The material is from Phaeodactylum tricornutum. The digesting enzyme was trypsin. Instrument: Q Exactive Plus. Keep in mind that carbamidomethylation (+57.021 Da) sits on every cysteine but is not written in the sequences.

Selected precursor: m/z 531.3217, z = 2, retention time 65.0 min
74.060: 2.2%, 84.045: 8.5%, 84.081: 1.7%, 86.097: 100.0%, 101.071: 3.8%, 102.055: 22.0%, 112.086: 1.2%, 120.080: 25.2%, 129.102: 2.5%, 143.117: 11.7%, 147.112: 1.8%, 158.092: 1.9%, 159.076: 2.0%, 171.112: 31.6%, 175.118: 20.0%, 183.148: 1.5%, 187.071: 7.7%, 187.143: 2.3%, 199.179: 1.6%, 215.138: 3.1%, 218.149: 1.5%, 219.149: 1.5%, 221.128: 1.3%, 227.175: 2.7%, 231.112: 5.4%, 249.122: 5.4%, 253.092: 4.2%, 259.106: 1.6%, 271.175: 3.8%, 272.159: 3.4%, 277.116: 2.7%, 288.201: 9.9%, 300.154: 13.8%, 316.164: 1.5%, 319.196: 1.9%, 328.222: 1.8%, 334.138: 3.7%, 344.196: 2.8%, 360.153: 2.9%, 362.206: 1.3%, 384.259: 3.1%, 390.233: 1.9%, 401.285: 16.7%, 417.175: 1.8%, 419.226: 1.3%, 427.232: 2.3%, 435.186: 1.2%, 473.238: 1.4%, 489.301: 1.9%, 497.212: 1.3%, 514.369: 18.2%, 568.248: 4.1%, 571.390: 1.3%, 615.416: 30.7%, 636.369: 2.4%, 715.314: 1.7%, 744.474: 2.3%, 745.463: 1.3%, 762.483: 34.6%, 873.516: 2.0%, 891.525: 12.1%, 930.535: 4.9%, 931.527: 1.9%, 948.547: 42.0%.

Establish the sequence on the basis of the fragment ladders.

Neutral precursor mass: 1060.629 Da, from m/z 531.3217 at charge 2+.

Here is the y series, read from the C-terminus and starting from water plus a proton (19.018):
y1 175.118: +156.100 = R
y2 288.201: +113.083 = L/I
y3 401.285: +113.084 = L/I
y4 514.369: +113.084 = L/I
y5 615.416: +101.047 = T
y6 762.483: +147.067 = F
y7 891.525: +129.042 = E
y8 948.547: +57.022 = G
MH+ - last y ion: 113.09 = L/I

b ladder (N-terminus first), start = proton (1.007):
b2 171.112: +170.105 = tentatively A + V, or G + L/I, order unknown
b3 300.154: +129.042 = E

The match is the peptide LGEFTLLLR. Its calculated mass is 1060.628 Da. Note that the steps do not separate L from I.

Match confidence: almost certain, 99%
Peak identities: 86.10 = imm(L/I), 948.55 = y(8), 762.48 = y(6), 171.11 = b(2), 615.42 = y(5), 120.08 = imm(F), 102.06 = imm(E), 175.12 = y(1), 514.37 = y(4), 401.29 = y(3), 300.15 = b(3), 891.53 = y(7), 143.12 = a(2), 288.20 = y(2), 84.05 = imm(E-H2O), 187.07 = internal GE, 231.11 = internal FT-H2O, 249.12 = internal FT, 930.54 = y(8)-H2O, 271.18 = y(2)-NH3, 334.14 = internal GEF, 272.16 = a(3), 215.14 = internal TL, 384.26 = y(3)-NH3, 344.20 = internal FTL-H2O, 277.12 = internal EF, 227.18 = internal LL, 744.47 = y(6)-H2O, 187.14 = internal TL-CO, 74.06 = imm(T), 159.08 = internal GE-CO, 873.52 = y(7)-H2O, 931.53 = y(8)-NH3, 158.09 = y(1)-NH3, 328.22 = internal TLL, 199.18 = internal LL-CO, 259.11 = internal EF-H2O, 221.13 = internal FT-CO, 745.46 = y(6)-NH3, 362.21 = internal FTL, 112.09 = imm(R-NH3), 435.19 = internal GEFT